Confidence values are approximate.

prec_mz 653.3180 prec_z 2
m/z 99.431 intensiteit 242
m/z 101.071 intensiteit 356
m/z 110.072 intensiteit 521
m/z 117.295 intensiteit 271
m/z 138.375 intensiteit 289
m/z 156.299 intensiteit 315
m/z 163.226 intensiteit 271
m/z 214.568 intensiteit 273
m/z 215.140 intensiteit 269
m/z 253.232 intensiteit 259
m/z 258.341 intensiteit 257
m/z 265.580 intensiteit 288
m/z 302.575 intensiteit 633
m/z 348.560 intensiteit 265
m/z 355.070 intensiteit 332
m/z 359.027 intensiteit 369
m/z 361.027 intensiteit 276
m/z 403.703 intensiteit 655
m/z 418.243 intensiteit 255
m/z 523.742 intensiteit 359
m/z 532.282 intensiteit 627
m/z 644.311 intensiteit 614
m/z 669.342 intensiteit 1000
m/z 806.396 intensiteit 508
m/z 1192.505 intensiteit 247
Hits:
  ELQEHHNSVGR, fairly confident
Precursor error: -0.5 ppm
Matched intensity: 53%
Cleavages seen: 4 of 10
Protein match: Glucose-6-phosphate isomerase (ASPBRDRAFT_43188, A0A1L9UJF7)
Location: 15-25
Order taken from the database: E1-E4, S8-R11
Peaks accounted for: 418.24 is y4; 532.28 is y5; 669.34 is y6; 806.40 is y7; 403.70 is y7++; 523.74 is y9-NH3++; 215.14 is a2; 644.31 is prec-H2O++; 101.07 is immonium Q; 110.07 is immonium H

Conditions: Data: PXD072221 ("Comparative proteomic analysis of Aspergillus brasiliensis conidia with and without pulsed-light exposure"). The origin of the sample is Aspergillus brasiliensis CBS 101740. Recorded for this sample: strain: CBS 101740; material: conidia; treatment: pulsed light; dose: 1.24 J/cm2. The peptides come from proteins digested with trypsin. What were the spectra measured on? Q Exactive HF.